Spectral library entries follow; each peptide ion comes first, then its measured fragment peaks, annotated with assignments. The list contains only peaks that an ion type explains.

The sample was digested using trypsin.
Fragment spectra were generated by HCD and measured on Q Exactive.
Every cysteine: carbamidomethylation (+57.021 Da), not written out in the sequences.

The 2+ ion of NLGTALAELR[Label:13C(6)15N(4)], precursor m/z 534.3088
[840.483,0.58] y8
[822.465,0.11] y8-H2O
[783.464,0.10] y7
[682.412,0.24] y6
[611.372,0.11] y5
[498.291,0.16] y4
[298.211,0.21] y2
[268.130,0.18] b3-NH3
[228.135,0.36] b2
[211.108,0.10] b2-NH3
[200.140,1.00] a2
[185.128,0.28] y1
[102.056,0.15] immonium E
Confidence: very high